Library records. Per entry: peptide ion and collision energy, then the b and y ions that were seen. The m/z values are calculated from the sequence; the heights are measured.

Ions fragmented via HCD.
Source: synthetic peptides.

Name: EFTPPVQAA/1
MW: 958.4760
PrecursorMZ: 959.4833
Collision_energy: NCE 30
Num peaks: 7
289.151 2 y3
485.272 7 y5
582.325 100 y6
671.340 3 b6
683.372 4 y7
799.398 3 b7
870.436 3 b8

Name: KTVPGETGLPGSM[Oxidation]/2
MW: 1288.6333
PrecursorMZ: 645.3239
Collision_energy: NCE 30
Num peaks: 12
166.053 15 y1
253.085 12 y2
310.107 5 y3
329.218 10 b3
407.159 100 y4
520.244 1 y5
612.335 2 b6
770.404 3 b8
883.488 29 b9
961.430 9 y10
1037.563 2 b11
1124.595 3 b12

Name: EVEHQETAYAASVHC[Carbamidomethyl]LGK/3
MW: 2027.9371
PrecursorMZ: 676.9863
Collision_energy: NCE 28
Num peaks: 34
147.113 11 y1
204.134 22 y2
229.118 11 b2
307.658 17 y5(2+)
317.218 6 y3
357.192 11 y6(2+)
400.708 33 y7(2+)
436.226 39 y8(2+)
462.707 22 b8(2+)
471.745 33 y9(2+)
477.249 28 y4
495.220 11 b4
544.238 33 b9(2+)
553.277 33 y10(2+)
579.757 33 b10(2+)
614.308 83 y5
623.278 11 b5
703.840 6 y13(2+)
713.376 33 y6
752.321 11 b6
767.870 22 y14(2+)
776.855 11 b14(2+)
800.408 94 y7
836.399 33 y15(2+)
853.369 17 b7
856.870 11 b15(2+)
871.445 100 y8
900.920 17 y16(2+)
924.406 100 b8
941.923 11 b17(2+)
942.483 72 y9
1087.469 39 b9
1105.546 22 y10
1158.506 17 b10

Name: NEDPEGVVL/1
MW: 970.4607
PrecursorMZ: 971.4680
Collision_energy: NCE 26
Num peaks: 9
244.093 4 b2
359.120 6 b3
456.173 2 b4
585.215 5 b5
613.356 43 y6
642.237 10 b6
728.383 6 y7
741.305 100 b7
840.373 48 b8

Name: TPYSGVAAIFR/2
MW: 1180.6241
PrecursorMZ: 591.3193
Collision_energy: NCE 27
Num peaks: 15
199.108 33 b2
322.187 8 y2
362.171 20 b3
435.271 8 y3
449.203 18 b4
492.269 14 y9(2+)
506.309 17 y4
540.795 97 y10(2+)
577.346 46 y5
605.293 9 b6
676.414 17 y6
733.436 61 y7
820.468 100 y8
983.531 69 y9
1080.584 5 y10